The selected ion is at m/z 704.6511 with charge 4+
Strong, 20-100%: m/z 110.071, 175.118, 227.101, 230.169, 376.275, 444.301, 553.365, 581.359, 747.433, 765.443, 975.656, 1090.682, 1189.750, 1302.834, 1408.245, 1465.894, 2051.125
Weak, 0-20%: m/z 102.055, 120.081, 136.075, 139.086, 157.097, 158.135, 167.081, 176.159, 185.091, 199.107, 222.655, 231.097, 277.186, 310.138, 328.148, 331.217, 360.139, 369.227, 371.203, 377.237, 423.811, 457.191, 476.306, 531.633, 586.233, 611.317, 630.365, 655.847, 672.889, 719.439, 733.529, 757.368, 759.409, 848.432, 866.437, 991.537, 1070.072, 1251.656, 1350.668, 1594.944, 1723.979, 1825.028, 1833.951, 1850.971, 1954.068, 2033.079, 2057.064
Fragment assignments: {"376.275": "y1 +K[TMT6plex]", "733.529": "y2 +K[TMT6plex]", "423.811": "y3++ +I", "975.656": "y4 +E", "1090.682": "y5 +D", "1189.750": "y6 +V", "1302.834": "y7 +L", "1465.894": "y8 +Y", "1594.944": "y9 +E", "1723.979": "y10 +E", "1825.028": "y11 +T", "1954.068": "y12 +E", "2051.125": "y13 +P", "331.217": "b1 +[TMT6plex]-T", "444.301": "b2 +L", "581.359": "b3 +H", "765.443": "b5 +PS", "991.537": "b7 +PE", "611.317": "b9++ +TE", "1350.668": "b10 +E", "757.368": "b11++ +Y", "747.433": "b5-H2O", "553.365": "a3", "157.097": "int(PS-CO)", "167.081": "int(PS-H2O)", "185.091": "int(PS)", "199.107": "int(PE-CO)", "227.101": "int(PE)", "231.097": "int(ET)", "310.138": "int(PET-H2O)", "328.148": "int(PET)", "360.139": "int(ETE)", "457.191": "int(PETE)", "586.233": "int(PETEE)", "102.055": "immonium E", "110.071": "immonium H", "136.075": "immonium Y", "230.169": "whole tag"}
Top candidate: [TMT6plex]-TLHPSPETEEYLVDEIK[TMT6plex]K[TMT6plex]
Certainty: confident, 99%
Modifications: a TMT 6/10/11-plex tag on the N-terminus, a TMT 6/10/11-plex tag on K17 and a TMT 6/10/11-plex tag on K18
Monoisotopic mass: 2814.5624 Da
Error: +4.6 ppm
Matched intensity: 76%

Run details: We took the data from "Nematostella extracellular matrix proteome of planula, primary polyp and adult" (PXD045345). Organism of origin: Nematostella vectensis. Recorded for this sample: material: decellularized mesoglea (extracellular matrix). The digesting enzyme was trypsin. Run on Q Exactive.